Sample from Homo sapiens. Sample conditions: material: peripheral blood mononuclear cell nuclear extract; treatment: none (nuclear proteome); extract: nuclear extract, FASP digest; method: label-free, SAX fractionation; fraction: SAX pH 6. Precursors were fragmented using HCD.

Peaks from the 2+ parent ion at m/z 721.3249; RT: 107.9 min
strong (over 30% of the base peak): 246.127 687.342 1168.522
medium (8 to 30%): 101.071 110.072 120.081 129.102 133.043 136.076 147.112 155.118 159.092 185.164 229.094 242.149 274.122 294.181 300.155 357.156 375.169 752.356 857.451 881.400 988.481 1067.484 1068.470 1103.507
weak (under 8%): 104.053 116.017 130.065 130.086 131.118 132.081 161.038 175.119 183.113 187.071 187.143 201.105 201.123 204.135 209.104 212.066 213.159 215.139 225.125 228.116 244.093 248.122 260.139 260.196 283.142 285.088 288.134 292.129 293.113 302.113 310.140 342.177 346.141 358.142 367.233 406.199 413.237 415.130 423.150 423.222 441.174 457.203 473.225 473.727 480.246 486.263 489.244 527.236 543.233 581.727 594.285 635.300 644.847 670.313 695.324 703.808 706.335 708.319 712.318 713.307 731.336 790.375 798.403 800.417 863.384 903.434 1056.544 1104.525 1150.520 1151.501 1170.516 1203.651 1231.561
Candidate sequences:
#1 C[+57.0215]ITWEGTNGEFK - 0.99
Molecular formula: C63H92N16O21S; Theoretical neutral mass: 1440.6344 Da; Error: +0.6 ppm; Share of listed intensity explained: 52%; Bond coverage: 10 of 11; Residues whose order the peaks leave open: C1-I2
Matched peaks: 120.08 -> imm. F, 129.10 -> y1-H2O, 130.09 -> y1-NH3, 133.04 -> a1, 147.11 -> y1, 159.09 -> imm. W, 187.07 -> int EG, 187.14 -> int IT-CO, 215.14 -> int IT, 246.13 -> a2, 260.14 -> int TW-CO, 274.12 -> b2, 288.13 -> int TW, 294.18 -> y2, 357.16 -> b3-H2O, 375.17 -> b3, 406.20 -> y3-NH3, 423.22 -> y3, 480.25 -> y4, 543.23 -> b4-H2O, 594.29 -> y5, 695.32 -> y6, 712.32 -> parent-H2O^2+, 752.36 -> y7, 863.38 -> y8-H2O, 881.40 -> y8, 1067.48 -> y9, 1150.52 -> y10-H2O, 1151.50 -> y10-NH3, 1168.52 -> y10